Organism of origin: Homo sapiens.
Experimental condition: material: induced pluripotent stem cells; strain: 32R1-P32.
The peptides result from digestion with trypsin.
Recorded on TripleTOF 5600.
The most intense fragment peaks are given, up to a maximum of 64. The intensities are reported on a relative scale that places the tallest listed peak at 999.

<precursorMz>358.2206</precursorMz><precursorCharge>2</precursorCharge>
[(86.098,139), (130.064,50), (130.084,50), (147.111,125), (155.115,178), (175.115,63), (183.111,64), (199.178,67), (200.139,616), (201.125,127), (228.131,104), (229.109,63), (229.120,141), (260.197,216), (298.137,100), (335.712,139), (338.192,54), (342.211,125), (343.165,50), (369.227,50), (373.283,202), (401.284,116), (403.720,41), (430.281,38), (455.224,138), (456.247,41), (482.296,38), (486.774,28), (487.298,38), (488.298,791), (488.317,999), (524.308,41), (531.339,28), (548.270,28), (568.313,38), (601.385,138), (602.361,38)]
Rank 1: GGLDIIK
Estimated probability: 95%
Next best: GGLDILK, 5%
I/L variants: identical fragment masses.
Modified residues: none
Mass error: -1.3 ppm
Intensity explained: 56%
Cleavages seen: 5 of 6
Precursor neutral mass: 714.427 Da
Order not fixed by the main ion series: none
What each peak is (top candidate):
[(86.098,139) = L/I immonium, (130.064,50) = unknown, (130.084,50) = y1-NH3, (147.111,125) = y1, (155.115,178) = unknown, (175.115,63) = unknown, (183.111,64) = unknown, (199.178,67) = unknown, (200.139,616) = a3, (201.125,127) = int(LD-CO), (228.131,104) = b3, (229.109,63) = unknown, (229.120,141) = int(LD), (260.197,216) = y2, (298.137,100) = unknown, (335.712,139) = unknown, (338.192,54) = unknown, (342.211,125) = unknown, (343.165,50) = b4, (369.227,50) = unknown, (373.283,202) = y3, (401.284,116) = unknown, (403.720,41) = unknown, (430.281,38) = unknown, (455.224,138) = unknown, (456.247,41) = b5, (482.296,38) = unknown, (486.774,28) = unknown, (487.298,38) = unknown, (488.298,791) = unknown, (488.317,999) = y4, (524.308,41) = unknown, (531.339,28) = unknown, (548.270,28) = unknown, (568.313,38) = unknown, (601.385,138) = y5, (602.361,38) = unknown]